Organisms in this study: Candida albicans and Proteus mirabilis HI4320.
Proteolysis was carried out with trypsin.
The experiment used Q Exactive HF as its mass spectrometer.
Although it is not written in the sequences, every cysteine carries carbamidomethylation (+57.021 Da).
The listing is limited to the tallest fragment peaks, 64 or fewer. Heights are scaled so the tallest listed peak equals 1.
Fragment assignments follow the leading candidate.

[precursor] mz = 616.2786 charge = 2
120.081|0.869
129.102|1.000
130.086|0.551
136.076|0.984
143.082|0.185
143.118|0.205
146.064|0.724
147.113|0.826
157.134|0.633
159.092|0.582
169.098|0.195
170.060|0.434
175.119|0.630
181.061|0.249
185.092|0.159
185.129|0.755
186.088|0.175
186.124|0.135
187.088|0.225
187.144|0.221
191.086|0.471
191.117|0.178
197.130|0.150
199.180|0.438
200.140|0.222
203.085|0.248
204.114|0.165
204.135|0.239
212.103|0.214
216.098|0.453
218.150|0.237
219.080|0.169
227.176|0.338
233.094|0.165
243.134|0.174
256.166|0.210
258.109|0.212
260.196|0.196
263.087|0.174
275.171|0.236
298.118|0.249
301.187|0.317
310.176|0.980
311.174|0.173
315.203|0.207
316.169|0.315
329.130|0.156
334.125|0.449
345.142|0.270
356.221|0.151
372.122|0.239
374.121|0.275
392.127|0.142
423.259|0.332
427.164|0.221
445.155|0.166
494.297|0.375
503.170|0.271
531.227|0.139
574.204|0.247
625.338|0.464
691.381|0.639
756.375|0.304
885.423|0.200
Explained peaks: 147.11 (y1), 310.18 (y2), 423.26 (y3), 494.30 (y4), 625.34 (y5), 756.38 (y6), 885.42 (y7), 219.08 (b2), 129.10 (y1-H2O), 130.09 (y1-NH3), 329.13 (b3-H2O), 191.09 (a2), 316.17 (internal-MAL), 334.13 (internal-MMA), 345.14 (internal-SQE), 136.08 (imm(Y))
Interpretation: MSQEMMALYK
P(correct): 0.99
PTMs: none | Elemental formula: C52H86N12O16S3 | Calculated mass: 1230.5447 Da | Precursor error: -1.7 ppm | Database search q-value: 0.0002 | Protein's organism: Proteus mirabilis | Order taken from the database: M1-S2